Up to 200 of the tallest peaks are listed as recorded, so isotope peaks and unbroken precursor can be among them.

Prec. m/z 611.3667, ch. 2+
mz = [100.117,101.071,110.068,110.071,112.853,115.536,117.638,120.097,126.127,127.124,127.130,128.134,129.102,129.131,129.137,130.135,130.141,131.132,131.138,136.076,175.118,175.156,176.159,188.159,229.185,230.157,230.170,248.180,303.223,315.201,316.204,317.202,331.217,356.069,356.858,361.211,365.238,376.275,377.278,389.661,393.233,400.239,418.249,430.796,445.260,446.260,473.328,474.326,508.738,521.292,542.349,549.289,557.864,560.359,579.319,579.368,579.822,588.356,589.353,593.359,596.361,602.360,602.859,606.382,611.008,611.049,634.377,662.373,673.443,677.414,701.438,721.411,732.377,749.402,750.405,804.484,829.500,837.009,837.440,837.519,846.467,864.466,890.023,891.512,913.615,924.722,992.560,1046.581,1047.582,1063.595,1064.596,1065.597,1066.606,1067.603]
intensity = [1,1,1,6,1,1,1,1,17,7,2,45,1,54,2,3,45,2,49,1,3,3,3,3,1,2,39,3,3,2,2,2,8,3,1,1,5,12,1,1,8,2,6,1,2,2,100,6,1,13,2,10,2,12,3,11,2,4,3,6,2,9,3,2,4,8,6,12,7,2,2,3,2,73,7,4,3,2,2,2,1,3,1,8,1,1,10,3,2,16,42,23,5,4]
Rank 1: [+229.1629]-TSMLSPK[+229.1629]
How sure: almost certain
Modifications: a TMT 6/10/11-plex tag on the N-terminus and a TMT 6/10/11-plex tag on K7
Explained intensity: 70%
Cleavages seen: 6 of 6
Source protein: Vacuolar protein sorting-associated protein 35 (VPS35, A0ABI7W6R7)
Position in protein: 70-76
Taxon: Felis catus
Observed mass: 1220.719 Da
Interpreted peaks: {"376.275": "y1", "473.328": "y2", "560.359": "y3", "673.443": "y4", "804.484": "y5", "891.512": "y6", "331.217": "b1", "418.249": "b2", "549.289": "b3", "662.373": "b4", "749.402": "b5", "542.349": "y3-H2O", "400.239": "b2-H2O", "303.223": "a1", "521.292": "a3", "634.377": "a4", "721.411": "a5", "602.360": "parent-H2O 2+", "230.170": "tag ion", "126.127": "tag reporter", "127.124": "tag reporter", "127.130": "tag reporter", "128.134": "tag reporter", "129.131": "tag reporter", "129.137": "tag reporter", "130.135": "tag reporter", "130.141": "tag reporter", "131.132": "tag reporter", "131.138": "tag reporter", "377.278": "y1 13C", "602.859": "parent-H2O 2+ 13C", "750.405": "b5 13C"}

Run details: Sample species: Felis catus. Experimental condition: material: kidney cortex. Cleaved with trypsin. Tandem mass spectra were obtained on Orbitrap Fusion Lumos.